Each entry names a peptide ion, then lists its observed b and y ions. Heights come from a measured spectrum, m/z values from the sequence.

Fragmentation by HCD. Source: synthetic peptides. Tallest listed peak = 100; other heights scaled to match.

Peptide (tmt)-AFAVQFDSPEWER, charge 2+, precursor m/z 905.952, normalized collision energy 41
mz:175.119 ab:67 [y1]
mz:301.207 ab:83 [b1]
mz:304.162 ab:10 [y2]
mz:402.188 ab:1 [y6++]
mz:448.276 ab:77 [b2]
mz:490.241 ab:40 [y3]
mz:519.313 ab:96 [b3]
mz:618.381 ab:48 [b4]
mz:619.283 ab:4 [y4]
mz:716.336 ab:21 [y5]
mz:746.440 ab:31 [b5]
mz:803.368 ab:100 [y6]
mz:893.508 ab:5 [b6]
mz:918.395 ab:5 [y7]
mz:1008.535 ab:18 [b7]
mz:1065.464 ab:6 [y8]
mz:1095.567 ab:6 [b8]
mz:1193.522 ab:5 [y9]
mz:1292.591 ab:5 [y10]
mz:1321.663 ab:2 [b10]
mz:1363.628 ab:5 [y11]
mz:1510.696 ab:4 [y12]

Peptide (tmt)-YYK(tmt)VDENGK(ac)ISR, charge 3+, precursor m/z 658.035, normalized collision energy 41
mz:175.119 ab:75 [y1]
mz:262.151 ab:25 [y2]
mz:375.235 ab:14 [y3]
mz:393.234 ab:100 [b1]
mz:457.281 ab:25 [b3++]
mz:480.741 ab:9 [y8++]
mz:506.815 ab:8 [b4++]
mz:545.341 ab:7 [y4]
mz:556.297 ab:39 [b2]
mz:564.329 ab:83 [b5++]
mz:602.362 ab:25 [y5]
mz:628.850 ab:19 [b6++]
mz:685.871 ab:22 [b7++]
mz:708.904 ab:10 [y10++]
mz:714.382 ab:37 [b8++]
mz:716.405 ab:40 [y6]
mz:790.436 ab:17 [y11++]
mz:799.435 ab:15 [b9++]
mz:845.448 ab:100 [y7]
mz:899.493 ab:13 [b11++]
mz:913.555 ab:4 [b3]
mz:960.474 ab:32 [y8]
mz:1059.543 ab:29 [y9]
mz:1127.650 ab:5 [b5]
mz:1370.736 ab:4 [b7]
mz:1416.801 ab:4 [y10]
mz:1427.757 ab:4 [b8]

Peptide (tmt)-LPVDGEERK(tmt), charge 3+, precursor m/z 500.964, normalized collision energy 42
mz:266.692 ab:19 [y2++]
mz:331.213 ab:57 [y3++]
mz:343.254 ab:100 [b1]
mz:376.276 ab:79 [y1]
mz:424.245 ab:99 [y5++]
mz:440.307 ab:7 [b2]
mz:481.759 ab:7 [y6++]
mz:531.293 ab:4 [y7++]
mz:539.375 ab:15 [b3]
mz:563.309 ab:4 [b8++]
mz:579.819 ab:77 [y8++]
mz:654.402 ab:30 [b4]
mz:711.424 ab:10 [b5]
mz:840.466 ab:10 [b6]
mz:847.484 ab:4 [y5]
mz:1158.632 ab:3 [y8]

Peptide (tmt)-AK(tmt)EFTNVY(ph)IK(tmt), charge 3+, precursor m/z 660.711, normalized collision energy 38
mz:301.207 ab:14 [b1]
mz:329.736 ab:6 [b2++]
mz:376.276 ab:74 [y1]
mz:394.258 ab:47 [b3++]
mz:416.233 ab:6 [y4++]
mz:467.792 ab:31 [b4++]
mz:489.360 ab:42 [y2]
mz:518.316 ab:31 [b5++]
mz:575.337 ab:100 [b6++]
mz:624.871 ab:58 [b7++]
mz:732.389 ab:47 [y3]
mz:746.386 ab:34 [b8++]
mz:787.508 ab:5 [b3]
mz:802.928 ab:6 [b9++]
mz:831.458 ab:21 [y4]
mz:840.462 ab:6 [y9++]
mz:945.501 ab:13 [y5]
mz:1046.548 ab:10 [y6]
mz:1149.667 ab:9 [b6]
mz:1248.735 ab:7 [b7]

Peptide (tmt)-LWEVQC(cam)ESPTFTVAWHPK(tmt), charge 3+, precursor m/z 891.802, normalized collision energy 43
mz:237.168 ab:2 [y2++]
mz:305.697 ab:2 [y3++]
mz:343.254 ab:15 [b1]
mz:376.276 ab:20 [y1]
mz:473.328 ab:100 [y2]
mz:529.334 ab:10 [b2]
mz:610.387 ab:7 [y3]
mz:658.376 ab:41 [b3]
mz:757.445 ab:22 [b4]
mz:796.467 ab:2 [y4]
mz:867.504 ab:4 [y5]
mz:885.503 ab:18 [b5]
mz:1045.534 ab:5 [b6]
mz:1174.576 ab:9 [b7]
mz:1261.608 ab:10 [b8]
mz:1459.709 ab:1 [b10]

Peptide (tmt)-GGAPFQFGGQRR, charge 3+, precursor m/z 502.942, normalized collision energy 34
mz:175.119 ab:28 [y1]
mz:258.654 ab:2 [y4++]
mz:287.164 ab:5 [y5++]
mz:287.192 ab:1 [b1]
mz:344.213 ab:4 [b2]
mz:360.699 ab:9 [y6++]
mz:415.250 ab:100 [b3]
mz:424.728 ab:6 [y7++]
mz:512.303 ab:5 [b4]
mz:516.300 ab:2 [y4]
mz:546.789 ab:10 [y9++]
mz:573.322 ab:10 [y5]
mz:582.307 ab:2 [y10++]
mz:610.818 ab:3 [y11++]
mz:659.371 ab:30 [b5]
mz:666.854 ab:17 [b11++]
mz:720.390 ab:6 [y6]
mz:787.430 ab:11 [b6]
mz:848.449 ab:2 [y7]

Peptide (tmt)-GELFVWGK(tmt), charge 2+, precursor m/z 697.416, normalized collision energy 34
mz:287.192 ab:11 [b1]
mz:376.276 ab:19 [y1]
mz:416.234 ab:55 [b2]
mz:433.297 ab:59 [y2]
mz:529.318 ab:50 [b3]
mz:619.377 ab:100 [y3]
mz:676.387 ab:98 [b4]
mz:718.445 ab:50 [y4]
mz:775.455 ab:88 [b5]
mz:865.513 ab:41 [y5]
mz:961.534 ab:29 [b6]
mz:978.597 ab:28 [y6]
mz:1018.556 ab:11 [b7]
mz:1107.640 ab:8 [y7]

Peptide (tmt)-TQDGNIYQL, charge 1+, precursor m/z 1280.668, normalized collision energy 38
mz:331.218 ab:27 [b1]
mz:459.276 ab:17 [b2]
mz:574.303 ab:66 [b3]
mz:631.325 ab:22 [b4]
mz:745.368 ab:100 [b5]
mz:858.452 ab:24 [b6]
mz:1021.515 ab:11 [b7]
mz:1149.574 ab:4 [b8]

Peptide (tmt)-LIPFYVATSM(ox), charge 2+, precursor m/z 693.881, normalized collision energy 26
mz:166.053 ab:74 [y1]
mz:253.085 ab:81 [y2]
mz:343.254 ab:8 [b1]
mz:354.133 ab:37 [y3]
mz:425.170 ab:21 [y4]
mz:456.338 ab:49 [b2]
mz:524.238 ab:7 [y5]
mz:700.460 ab:35 [b4]
mz:863.523 ab:100 [b5]
mz:962.591 ab:83 [b6]
mz:1033.628 ab:92 [b7]
mz:1134.676 ab:56 [b8]
mz:1221.708 ab:22 [b9]

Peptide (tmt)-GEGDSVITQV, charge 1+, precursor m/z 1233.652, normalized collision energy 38
mz:287.192 ab:9 [b1]
mz:416.234 ab:16 [b2]
mz:473.256 ab:4 [b3]
mz:588.283 ab:100 [b4]
mz:675.315 ab:81 [b5]
mz:774.383 ab:61 [b6]
mz:887.467 ab:20 [b7]
mz:988.515 ab:6 [b8]
mz:1116.573 ab:4 [b9]

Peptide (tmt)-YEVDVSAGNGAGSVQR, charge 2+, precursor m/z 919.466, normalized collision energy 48
mz:175.119 ab:61 [y1]
mz:303.178 ab:11 [y2]
mz:393.234 ab:57 [b1]
mz:402.246 ab:6 [y3]
mz:489.278 ab:4 [y4]
mz:522.276 ab:74 [b2]
mz:546.299 ab:5 [y5]
mz:617.337 ab:4 [y6]
mz:621.345 ab:18 [b3]
mz:674.358 ab:6 [y7]
mz:736.371 ab:100 [b4]
mz:788.401 ab:2 [y8]
mz:835.440 ab:17 [b5]
mz:845.422 ab:5 [y9]
mz:916.460 ab:4 [y10]
mz:922.472 ab:11 [b6]
mz:993.509 ab:3 [b7]
mz:1003.492 ab:4 [y11]
mz:1050.531 ab:3 [b8]
mz:1102.560 ab:14 [y12]
mz:1217.587 ab:2 [y13]

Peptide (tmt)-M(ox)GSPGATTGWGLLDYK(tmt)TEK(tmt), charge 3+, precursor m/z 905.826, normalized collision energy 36
mz:376.276 ab:15 [y1]
mz:377.206 ab:2 [b1]
mz:434.227 ab:1 [b2]
mz:482.316 ab:2 [y4++]
mz:505.318 ab:4 [y2]
mz:521.259 ab:6 [b3]
mz:563.847 ab:35 [y5++]
mz:606.366 ab:7 [y3]
mz:621.361 ab:5 [y6++]
mz:675.333 ab:1 [b5]
mz:677.903 ab:4 [y7++]
mz:734.445 ab:3 [y8++]
mz:746.370 ab:2 [b6]
mz:762.956 ab:4 [y9++]
mz:847.418 ab:1 [b7]
mz:855.995 ab:3 [y10++]
mz:884.506 ab:100 [y11++]
mz:935.030 ab:4 [y12++]
mz:985.554 ab:3 [y13++]
mz:1005.487 ab:3 [b9]
mz:1021.072 ab:1 [y14++]
mz:1049.583 ab:2 [y15++]
mz:1055.556 ab:2 [b16++]
mz:1098.109 ab:13 [y16++]
mz:1126.687 ab:6 [y5]
mz:1141.625 ab:1 [y17++]
mz:1170.136 ab:4 [y18++]
mz:1241.714 ab:8 [y6]
mz:1354.798 ab:5 [y7]
mz:1467.882 ab:1 [y8]
mz:1524.904 ab:4 [y9]

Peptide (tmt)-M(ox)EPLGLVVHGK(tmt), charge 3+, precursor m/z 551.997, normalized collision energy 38
mz:285.682 ab:84 [y3++]
mz:335.216 ab:14 [y4++]
mz:376.276 ab:15 [y1]
mz:377.206 ab:3 [b1]
mz:384.750 ab:2 [y5++]
mz:433.297 ab:100 [y2]
mz:469.803 ab:2 [y7++]
mz:506.248 ab:12 [b2]
mz:570.356 ab:68 [y3]
mz:574.871 ab:4 [y9++]
mz:603.301 ab:2 [b3]
mz:669.424 ab:25 [y4]
mz:716.385 ab:4 [b4]
mz:768.493 ab:5 [y5]
mz:773.406 ab:30 [b5]
mz:886.491 ab:22 [b6]
mz:938.598 ab:1 [y7]
mz:985.559 ab:10 [b7]
mz:1084.627 ab:4 [b8]

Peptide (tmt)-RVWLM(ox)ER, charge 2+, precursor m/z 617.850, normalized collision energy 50
mz:175.119 ab:100 [y1]
mz:304.162 ab:18 [y2]
mz:386.271 ab:40 [b1]
mz:392.755 ab:5 [b4++]
mz:485.340 ab:5 [b2]
mz:671.419 ab:14 [b3]
mz:784.503 ab:5 [b4]